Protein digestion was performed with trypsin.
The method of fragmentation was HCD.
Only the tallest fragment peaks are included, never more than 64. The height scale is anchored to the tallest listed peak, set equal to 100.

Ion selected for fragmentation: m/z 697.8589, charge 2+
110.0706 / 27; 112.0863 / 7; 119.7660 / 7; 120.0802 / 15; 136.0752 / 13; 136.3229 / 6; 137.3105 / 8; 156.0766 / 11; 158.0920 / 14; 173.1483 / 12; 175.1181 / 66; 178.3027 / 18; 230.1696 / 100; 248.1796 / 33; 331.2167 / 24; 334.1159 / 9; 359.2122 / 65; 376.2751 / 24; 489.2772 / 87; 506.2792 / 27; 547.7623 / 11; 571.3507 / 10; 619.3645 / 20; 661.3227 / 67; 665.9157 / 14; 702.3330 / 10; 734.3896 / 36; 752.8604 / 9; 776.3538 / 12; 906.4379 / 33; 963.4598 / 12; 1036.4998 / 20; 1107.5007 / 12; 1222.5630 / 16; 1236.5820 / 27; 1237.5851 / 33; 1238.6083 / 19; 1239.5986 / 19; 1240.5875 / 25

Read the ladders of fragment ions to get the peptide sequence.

The precursor's neutral mass is 1393.703 Da, given m/z 697.8589 and charge 2+.

Series: y; read from: C-terminus; start: water plus a proton (19.018):
y1 175.1181: +156.1003 = R
y(n) 489.2772: +314.1591 = a gap of unknown composition
y(n) 661.3227: +172.0455 = a gap that may be D + G (this step gives no order)
y(n) 776.3538: +115.0311 = D
y(n) 1036.4998: +260.1460 = a gap that may be F + L/I (this step gives no order)
From: last y ion; to: whole peptide (MH+); difference: 358.21 = E with the terminal +229.16

b series read N-terminus first; origin at a proton (1.007):
b1 359.2122: +358.2049 = E with the terminal +229.16
b2 506.2792: +147.0670 = F
b3 619.3645: +113.0853 = L/I
b4 734.3896: +115.0251 = D
b6 906.4379: +172.0483 = a gap that may be D + G (this step gives no order)
b7 963.4598: +57.0219 = G
b9 1107.5007: +144.0409 = a gap that may be G + S (this step gives no order)
MH+ minus water minus the last b ion: 269.20 = a gap that may be L/I + R (this step gives no order)

Across the two ladders, b 1107.5007 to the complement of y 175.1181: 113.10 = L/I

Partial sequence: [+229.1629]-EFLD[172.0483 Da]G[144.0409 Da]LR. Read L as L or I.

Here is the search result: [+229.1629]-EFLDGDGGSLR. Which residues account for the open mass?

Gap 172.0483 -> GD (172.048)
Gap 144.0409 -> GS (144.053)
Calculated mass 1393.704 Da; observed 1393.703 Da.

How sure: 99%
Labelled peaks: y1 = 175.1181, y5 = 489.2772, y7 = 661.3227, y8 = 776.3538, y10 = 1036.4998, b1 = 359.2122, b2 = 506.2792, b3 = 619.3645, b4 = 734.3896, b6 = 906.4379, b7 = 963.4598, b9 = 1107.5007, y1-NH3 = 158.0920, a1 = 331.2167, imm. R-NH3 = 112.0863, imm. F = 120.0802, intact tag = 230.1696